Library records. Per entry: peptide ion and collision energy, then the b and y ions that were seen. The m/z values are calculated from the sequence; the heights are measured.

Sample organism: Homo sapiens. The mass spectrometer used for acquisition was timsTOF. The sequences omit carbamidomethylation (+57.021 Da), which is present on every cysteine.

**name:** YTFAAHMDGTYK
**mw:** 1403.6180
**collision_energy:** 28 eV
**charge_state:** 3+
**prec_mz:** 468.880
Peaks
310.176/709 = y2
411.224/615 = y3
426.189/666 = y7++
461.708/702 = y8++
468.245/594 = y4
497.227/695 = y9++
570.761/999 = y10++
583.272/420 = y5
621.285/420 = y11++
691.320/369 = b6
714.313/659 = y6
851.372/304 = y7
922.409/427 = y8
993.446/673 = y9

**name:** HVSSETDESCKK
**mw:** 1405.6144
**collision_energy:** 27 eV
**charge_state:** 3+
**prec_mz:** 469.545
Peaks
324.167/344 = b3
411.199/318 = b4
522.270/629 = y4
540.241/409 = b5
542.235/376 = y9++
585.751/999 = y10++
651.313/363 = y5
756.316/350 = b7
766.340/292 = y6
885.358/460 = b8

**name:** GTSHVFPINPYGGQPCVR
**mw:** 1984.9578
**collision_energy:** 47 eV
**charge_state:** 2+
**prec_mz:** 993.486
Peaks
383.167/999 = b4
482.236/351 = b5
629.304/715 = b6
659.329/225 = y5
773.372/351 = y7
953.484/126 = b9
1033.488/298 = y9
1357.668/331 = y12

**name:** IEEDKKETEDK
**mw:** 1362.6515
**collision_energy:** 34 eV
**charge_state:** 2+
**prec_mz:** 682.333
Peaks
262.140/450 = y2
487.203/414 = b4
492.230/585 = y4
615.298/999 = b5
621.273/414 = y5
743.393/477 = b6
749.368/999 = y6
872.436/738 = b7
877.463/585 = y7
992.490/378 = y8
1121.532/108 = y9
1217.553/486 = b10

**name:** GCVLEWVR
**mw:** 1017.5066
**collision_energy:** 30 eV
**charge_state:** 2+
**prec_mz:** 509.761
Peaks
218.059/296 = b2
274.187/216 = y2
317.128/191 = b3
430.212/90 = b4
460.267/383 = y3
589.309/877 = y4
702.393/999 = y5
801.462/828 = y6

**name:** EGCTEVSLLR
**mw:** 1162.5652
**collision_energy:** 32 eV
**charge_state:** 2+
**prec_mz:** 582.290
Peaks
288.203/197 = y2
347.102/177 = b3
401.287/183 = y3
488.319/501 = y4
587.388/999 = y5
716.430/755 = y6
817.478/192 = y7
977.508/62 = y8
1034.530/121 = y9

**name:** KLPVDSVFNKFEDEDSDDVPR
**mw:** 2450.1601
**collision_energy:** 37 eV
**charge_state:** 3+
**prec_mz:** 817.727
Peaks
272.172/411 = y2
553.334/617 = b5
564.824/901 = b10++
688.326/519 = y6
702.880/568 = b12++
726.318/999 = y12++
760.393/470 = b13++
803.353/509 = y7
882.428/607 = b15++
886.503/431 = b8
949.924/568 = y16++
983.457/715 = b17++
1007.437/646 = y17++
1040.971/490 = b18++
1056.971/500 = y18++
1105.498/940 = y19++
1162.040/617 = y20++
1176.465/548 = y10

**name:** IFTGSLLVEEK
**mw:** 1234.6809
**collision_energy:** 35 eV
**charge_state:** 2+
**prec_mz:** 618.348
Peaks
276.155/383 = y2
504.266/427 = y4
506.261/408 = b5
617.350/390 = y5
619.345/999 = b6
732.429/314 = b7
960.540/339 = b9
1089.583/270 = b10

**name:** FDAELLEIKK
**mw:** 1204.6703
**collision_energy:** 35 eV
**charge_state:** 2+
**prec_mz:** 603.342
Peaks
275.208/178 = y2
334.140/484 = b3
388.292/420 = y3
463.182/496 = b4
517.334/375 = y4
576.266/299 = b5
630.419/420 = y5
689.350/554 = b6
743.503/477 = y6
818.393/363 = b7
872.545/999 = y7
943.582/891 = y8
1058.609/331 = y9

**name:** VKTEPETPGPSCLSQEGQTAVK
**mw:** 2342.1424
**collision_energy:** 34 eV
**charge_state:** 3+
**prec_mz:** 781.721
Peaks
458.261/999 = b4
603.346/638 = y6
732.389/509 = y7
742.359/309 = b14++
779.880/251 = y15++
785.404/528 = b7
806.388/496 = b15++
860.447/297 = y8
1060.563/155 = y10

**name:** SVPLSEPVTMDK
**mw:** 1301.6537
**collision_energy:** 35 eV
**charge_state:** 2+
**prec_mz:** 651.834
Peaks
393.180/732 = y3
397.245/581 = b4
494.228/685 = y4
690.349/500 = y6
819.392/685 = y7
906.424/848 = y8
1019.508/999 = y9
1116.561/407 = y10

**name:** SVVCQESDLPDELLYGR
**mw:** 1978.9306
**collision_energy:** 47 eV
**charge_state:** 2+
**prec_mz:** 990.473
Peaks
232.140/579 = y2
395.204/999 = y3
446.207/426 = b4
508.288/502 = y4
574.265/449 = b5
621.372/390 = y5
703.308/550 = b6
750.414/821 = y6
790.340/301 = b7
865.441/360 = y7
905.367/296 = b8
962.494/656 = y8
1018.451/449 = b9
1075.578/230 = y9
1115.504/325 = b10
1190.605/455 = y10
1277.637/313 = y11
1406.680/165 = y12
1472.657/124 = b13

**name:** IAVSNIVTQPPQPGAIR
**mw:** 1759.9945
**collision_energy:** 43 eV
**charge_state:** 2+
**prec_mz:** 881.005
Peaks
485.272/571 = b5
513.314/875 = y5
598.356/609 = b6
641.373/523 = y6
697.424/733 = b7
738.426/790 = y7
798.472/580 = b8
835.478/999 = y8
926.531/495 = b9
963.537/476 = y9
1064.585/999 = y10
1163.653/495 = y11

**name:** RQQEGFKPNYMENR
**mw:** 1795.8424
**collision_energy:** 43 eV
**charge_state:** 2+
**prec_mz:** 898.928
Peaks
289.162/597 = y2
874.453/805 = b7
923.404/477 = y7
971.506/895 = b8
1051.499/984 = y8
1085.549/999 = b9